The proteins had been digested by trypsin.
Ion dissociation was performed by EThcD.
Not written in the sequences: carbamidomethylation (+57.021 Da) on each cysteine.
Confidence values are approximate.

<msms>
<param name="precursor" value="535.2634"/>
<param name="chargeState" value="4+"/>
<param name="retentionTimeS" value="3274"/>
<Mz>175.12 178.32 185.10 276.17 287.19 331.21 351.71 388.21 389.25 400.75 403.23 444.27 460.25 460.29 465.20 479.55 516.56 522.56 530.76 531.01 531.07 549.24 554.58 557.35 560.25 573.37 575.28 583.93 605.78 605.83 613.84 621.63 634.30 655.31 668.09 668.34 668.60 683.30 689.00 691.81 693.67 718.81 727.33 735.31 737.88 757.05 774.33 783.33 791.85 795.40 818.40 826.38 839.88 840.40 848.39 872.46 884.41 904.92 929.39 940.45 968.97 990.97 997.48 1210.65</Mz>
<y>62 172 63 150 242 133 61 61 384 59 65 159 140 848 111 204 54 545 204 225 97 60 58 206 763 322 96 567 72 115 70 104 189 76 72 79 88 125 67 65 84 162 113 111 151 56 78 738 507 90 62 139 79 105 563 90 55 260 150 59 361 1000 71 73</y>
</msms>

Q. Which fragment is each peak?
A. 175.12 -> y1, 276.17 -> y2, 389.25 -> y3, 460.29 -> y4, 573.37 -> y5, 287.19 -> y5²⁺, 351.71 -> y6²⁺, 613.84 -> y12²⁺, 444.27 -> z4, 557.35 -> z5, 872.46 -> z8, 1210.65 -> z12, 605.83 -> z12²⁺, 840.40 -> z16²⁺, 904.92 -> z17²⁺, 968.97 -> z18²⁺, 997.48 -> z19²⁺, 683.30 -> b13²⁺, 718.81 -> b14²⁺, 479.55 -> b14³⁺, 783.33 -> b15²⁺, 522.56 -> b15³⁺, 839.88 -> b16²⁺, 560.25 -> b16³⁺, 583.93 -> b17³⁺, 621.63 -> b18³⁺, 655.31 -> b19³⁺, 331.21 -> c3, 460.25 -> c4, 575.28 -> c5, 735.31 -> c6, 929.39 -> c8, 465.20 -> c8²⁺, 549.24 -> c10²⁺, 605.78 -> c11²⁺, 634.30 -> c12²⁺, 691.81 -> c13²⁺, 727.33 -> c14²⁺, 791.85 -> c15²⁺, 848.39 -> c16²⁺, 940.45 -> c18²⁺, 990.97 -> c19²⁺, 774.33 -> b15-H2O²⁺, 530.76 -> parent-H2O⁴⁺, 531.01 -> parent-NH3⁴⁺

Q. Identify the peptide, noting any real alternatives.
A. QGKEDCHGAPLGDAEIALTR
Estimated probability: 99%
Alternatives: none

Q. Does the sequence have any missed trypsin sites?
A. Number missed: 1, directly after K3.

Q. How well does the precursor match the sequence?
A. The error is +1.1 ppm, given a calculated m/z of 535.2628.

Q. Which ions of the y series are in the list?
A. y1, y2, y3, y4, y5, y6 and y12.